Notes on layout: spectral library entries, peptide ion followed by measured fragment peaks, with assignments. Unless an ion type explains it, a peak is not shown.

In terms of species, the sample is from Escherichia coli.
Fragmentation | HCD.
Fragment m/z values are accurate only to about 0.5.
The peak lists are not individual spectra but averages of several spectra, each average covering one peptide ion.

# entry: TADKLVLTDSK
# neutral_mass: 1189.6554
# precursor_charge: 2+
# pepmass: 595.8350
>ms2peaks
MZ: 234.2 i: 100 ion: y2
MZ: 288.2 i: 17 ion: b3
MZ: 331.2 i: 7 ion: y3-H2O
MZ: 349.2 i: 24 ion: y3
MZ: 416.3 i: 18 ion: b4
MZ: 450.3 i: 40 ion: y4
MZ: 451.3 i: 11 ion: y4 isotope
MZ: 452.4 i: 24 ion: y8++
MZ: 510.0 i: 35 ion: y9++
MZ: 511.3 i: 24 ion: b5-H2O
MZ: 529.4 i: 46 ion: b5
MZ: 530.4 i: 14 ion: b5 isotope
MZ: 563.3 i: 53 ion: y5
MZ: 564.4 i: 12 ion: y5 isotope
MZ: 586.8 i: 37 ion: p-H2O++
MZ: 628.4 i: 39 ion: b6
MZ: 629.4 i: 10 ion: b6 isotope
MZ: 662.4 i: 69 ion: y6
MZ: 663.4 i: 22 ion: y6 isotope
MZ: 741.5 i: 15 ion: b7
MZ: 742.4 i: 7 ion: b7 isotope
MZ: 757.5 i: 10 ion: y7-H2O
MZ: 775.5 i: 86 ion: y7
MZ: 776.5 i: 28 ion: y7 isotope
MZ: 842.5 i: 7 ion: b8
MZ: 903.5 i: 26 ion: y8
MZ: 904.5 i: 7 ion: y8 isotope
MZ: 939.5 i: 9 ion: b9-H2O
MZ: 957.5 i: 21 ion: b9
MZ: 958.6 i: 10 ion: b9 isotope
MZ: 1000.5 i: 6 ion: y9-H2O
MZ: 1018.6 i: 41 ion: y9
MZ: 1019.6 i: 18 ion: y9 isotope
MZ: 1044.6 i: 9 ion: b10
ID confidence: very high